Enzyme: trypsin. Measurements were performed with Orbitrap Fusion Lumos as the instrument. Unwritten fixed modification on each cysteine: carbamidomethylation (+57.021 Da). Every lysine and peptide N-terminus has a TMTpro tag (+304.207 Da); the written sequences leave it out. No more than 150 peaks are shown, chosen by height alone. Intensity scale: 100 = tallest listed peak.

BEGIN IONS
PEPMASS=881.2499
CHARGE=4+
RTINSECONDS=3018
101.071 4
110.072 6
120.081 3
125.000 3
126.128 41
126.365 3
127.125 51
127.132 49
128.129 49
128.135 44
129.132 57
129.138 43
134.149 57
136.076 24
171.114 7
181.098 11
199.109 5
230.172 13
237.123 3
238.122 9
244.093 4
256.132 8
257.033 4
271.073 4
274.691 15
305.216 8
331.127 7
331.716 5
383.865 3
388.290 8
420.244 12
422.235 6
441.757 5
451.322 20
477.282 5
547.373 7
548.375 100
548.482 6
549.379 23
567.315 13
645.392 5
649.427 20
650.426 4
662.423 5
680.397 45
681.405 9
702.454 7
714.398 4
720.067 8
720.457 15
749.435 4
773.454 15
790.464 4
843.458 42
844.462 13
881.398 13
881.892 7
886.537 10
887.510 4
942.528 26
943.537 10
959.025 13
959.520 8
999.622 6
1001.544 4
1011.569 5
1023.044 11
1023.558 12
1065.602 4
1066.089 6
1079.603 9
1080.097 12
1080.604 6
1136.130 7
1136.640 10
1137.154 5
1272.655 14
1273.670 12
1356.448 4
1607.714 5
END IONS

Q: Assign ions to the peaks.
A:
451.322	y1 +K
548.375	y2 +P
274.691	y2++
649.427	y3 +T
720.457	y4 +A
420.244	b1 +D
567.315	b2 +F
680.397	b3 +I
843.458	b4 +Y
942.528	b5 +V
1272.655	b8 +SQD
959.025	b11++ +PKD
1023.044	b12++ +Q
1079.603	b13++ +L
1136.130	b14++ +L
702.454	y4-H2O
1011.569	b6-H2O
171.114	int(LG)
181.098	int(PT-H2O)
199.109	int(PT)
238.122	int(GPT-H2O)
244.093	int(QD)
256.132	int(GPT)
331.127	int(SQD)
645.392	int(DPK)
773.454	int(QDPK)
886.537	int(PKDQL)
999.622	int(PKDQLL)
101.071	immonium Q
120.081	immonium F
136.076	immonium Y
305.216	whole tag
126.128	reporter
127.125	reporter
127.132	reporter
128.129	reporter
128.135	reporter
129.132	reporter
129.138	reporter
134.149	reporter
549.379	y2 M+1
650.426	y3 M+1
681.405	b3 M+1
844.462	b4 M+1
943.537	b5 M+1
959.520	b11++ M+1
1080.097	b13++ M+1
1080.604	b13++ M+2
1136.640	b14++ M+1
1273.670	b8 M+1

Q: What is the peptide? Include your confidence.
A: DFIYVSQDPKDQLLLGPTYATPK
Probability correct: 99%

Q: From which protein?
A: Trifunctional enzyme subunit beta, mitochondrial (Hadhb, Q99JY0), residues 340 to 362.

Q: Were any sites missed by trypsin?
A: The enzyme failed to cut after K10, giving a count of 1.

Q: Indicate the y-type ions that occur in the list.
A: y1, y2, y3 and y4.

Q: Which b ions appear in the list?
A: b1, b2, b3, b4, b5, b8, b11, b12, b13 and b14.